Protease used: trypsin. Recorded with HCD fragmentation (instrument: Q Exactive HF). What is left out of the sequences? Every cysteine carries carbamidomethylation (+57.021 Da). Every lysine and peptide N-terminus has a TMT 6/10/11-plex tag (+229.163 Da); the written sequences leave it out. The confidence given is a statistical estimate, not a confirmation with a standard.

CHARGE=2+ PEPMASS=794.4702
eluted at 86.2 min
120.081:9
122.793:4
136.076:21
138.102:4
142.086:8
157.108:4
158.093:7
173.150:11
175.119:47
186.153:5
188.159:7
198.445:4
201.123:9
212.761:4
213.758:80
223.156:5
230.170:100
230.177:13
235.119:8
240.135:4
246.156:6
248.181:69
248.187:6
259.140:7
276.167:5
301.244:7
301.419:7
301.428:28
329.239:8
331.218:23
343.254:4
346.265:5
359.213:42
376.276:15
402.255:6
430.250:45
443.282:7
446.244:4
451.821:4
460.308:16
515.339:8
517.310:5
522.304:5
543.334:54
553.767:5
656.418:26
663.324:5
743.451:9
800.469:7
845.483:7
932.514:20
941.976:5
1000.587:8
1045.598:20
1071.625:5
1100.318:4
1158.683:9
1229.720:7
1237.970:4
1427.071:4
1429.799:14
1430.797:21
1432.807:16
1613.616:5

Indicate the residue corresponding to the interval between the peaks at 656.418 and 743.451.
The peaks are 87.033 apart, matching serine (S) with residue mass 87.032.

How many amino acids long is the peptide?
The peptide is 13 residues long.

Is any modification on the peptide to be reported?
Nope.

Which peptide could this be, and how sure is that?
EALLSGISALQTR
How sure: 99%
Other candidates: none

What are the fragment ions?
y1 175.119, y2 276.167, y4 517.310, y8 845.483, y9 932.514, y10 1045.598, y11 1158.683, y12 1229.720, b1 359.213, b2 430.250, b3 543.334, b4 656.418, b5 743.451, b6 800.469, b8 1000.587, b9 1071.625, y1-18 157.108, y1-17 158.093, y2-17 259.140, a1 331.218, a2 402.255, a3 515.339, tag ion 230.170

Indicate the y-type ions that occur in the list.
y1, y2, y4, y8, y9, y10, y11 and y12.

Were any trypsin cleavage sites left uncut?
Zero.